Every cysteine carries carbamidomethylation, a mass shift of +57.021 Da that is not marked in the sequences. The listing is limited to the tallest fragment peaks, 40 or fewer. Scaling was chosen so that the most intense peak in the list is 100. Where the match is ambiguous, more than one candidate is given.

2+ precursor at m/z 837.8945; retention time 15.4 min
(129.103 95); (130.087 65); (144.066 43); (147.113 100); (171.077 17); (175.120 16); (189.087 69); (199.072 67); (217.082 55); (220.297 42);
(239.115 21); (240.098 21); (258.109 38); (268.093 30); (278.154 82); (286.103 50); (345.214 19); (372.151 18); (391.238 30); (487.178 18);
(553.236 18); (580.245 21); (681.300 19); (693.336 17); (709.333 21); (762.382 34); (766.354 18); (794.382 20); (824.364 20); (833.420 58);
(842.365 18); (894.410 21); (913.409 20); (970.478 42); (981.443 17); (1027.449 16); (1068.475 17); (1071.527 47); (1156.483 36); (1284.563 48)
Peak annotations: 147.11 -> y1; 278.15 -> y2; 391.24 -> y3; 762.38 -> y6; 833.42 -> y7; 970.48 -> y8; 1071.53 -> y9; 217.08 -> b2; 842.37 -> b9; 913.41 -> b10; 1027.45 -> b11; 1156.48 -> b12; 129.10 -> y1-H2O; 130.09 -> y1-NH3; 199.07 -> b2-H2O; 286.10 -> b3-H2O; 487.18 -> b6-H2O; 189.09 -> a2; 239.12 -> TH internal; 240.10 -> EQ-H2O internal; 258.11 -> EQ internal; 372.15 -> NEQ internal
Candidate peptides: {"DTSSGGVTHANEQLMK": "firm"}
PTMs: none | Elemental formula: C67H111N21O27S | Precursor error: +3.9 ppm | Intensity explained: 70% | Bond coverage: 10 of 15 | Observed mass: 1673.774 Da

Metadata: The specimen is from Saccharomyces cerevisiae. The sample: strain: BY4741; material: anti-HA immunoprecipitate of cell lysate; genotype: rub1 deletion expressing HA-tagged P. falciparum NEDD8; treatment: anti-HA immunoprecipitation; medium: YPD; extract: in-gel tryptic digest. Cleaved with trypsin. Instrument and fragmentation method: Q Exactive HF, HCD.